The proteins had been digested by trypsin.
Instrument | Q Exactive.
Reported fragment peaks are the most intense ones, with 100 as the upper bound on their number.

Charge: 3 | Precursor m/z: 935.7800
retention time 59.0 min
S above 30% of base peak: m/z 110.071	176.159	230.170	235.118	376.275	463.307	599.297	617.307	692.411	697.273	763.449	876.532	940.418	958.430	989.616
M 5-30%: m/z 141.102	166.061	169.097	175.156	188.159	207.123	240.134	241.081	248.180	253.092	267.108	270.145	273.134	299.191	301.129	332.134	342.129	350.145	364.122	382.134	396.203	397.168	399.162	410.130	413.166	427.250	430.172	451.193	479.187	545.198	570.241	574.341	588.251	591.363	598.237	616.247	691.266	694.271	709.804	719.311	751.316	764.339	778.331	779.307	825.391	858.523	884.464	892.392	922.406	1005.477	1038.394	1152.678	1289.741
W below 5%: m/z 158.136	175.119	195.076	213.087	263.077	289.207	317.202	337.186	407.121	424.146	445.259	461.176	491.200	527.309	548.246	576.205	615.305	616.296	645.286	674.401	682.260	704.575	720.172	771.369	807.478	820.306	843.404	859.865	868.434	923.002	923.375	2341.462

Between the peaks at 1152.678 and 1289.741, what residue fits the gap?
The step is 137.063; histidine (H) has residue mass 137.059 and matches it.

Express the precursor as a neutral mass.
The expression (m/z − 1.00728) × 3 evaluates to 2804.318 Da.

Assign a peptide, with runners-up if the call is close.
(tmt)-S(ph)QGDPEDPHDEHYLLATQSK(tmt)
Estimated confidence: 99%

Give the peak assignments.
110.071 (imm H) | 207.123 (internal PH-CO) | 213.087 (internal DP) | 230.170 (cleaved tag) | 235.118 (internal PH) | 253.092 (internal HD) | 267.108 (internal EH) | 273.134 (internal HY-CO) | 301.129 (internal HY) | 342.129 (internal DPE) | 350.145 (internal DPH) | 364.122 (internal HDE-H2O) | 376.275 (y1) | 382.134 (internal HDE) | 397.168 (b1) | 427.250 (b2-H3PO4) | 430.172 (internal EHY) | 463.307 (y2) | 479.187 (internal EDPH) | 545.198 (internal DEHY) | 574.341 (y3-NH3) | 591.363 (y3) | 599.297 (b4-H3PO4) | 616.247 (internal PHDEH) | 645.286 (b10-H3PO4++) | 674.401 (y4-H2O) | 691.266 (internal PEDPHD) | 692.411 (y4) | 694.271 (b10++) | 697.273 (b4) | 709.804 (b11-H3PO4++) | 763.449 (y5) | 778.331 (b12-H3PO4++) | 779.307 (internal PHDEHY) | 825.391 (b6-H3PO4) | 858.523 (y6-H2O) | 859.865 (b13-H3PO4++) | 876.532 (y6) | 884.464 (y13++) | 923.375 (b6) | 940.418 (b7-H3PO4) | 989.616 (y7) | 1038.394 (b7) | 1152.678 (y8) | 1289.741 (y9)

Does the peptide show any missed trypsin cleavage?
It has none.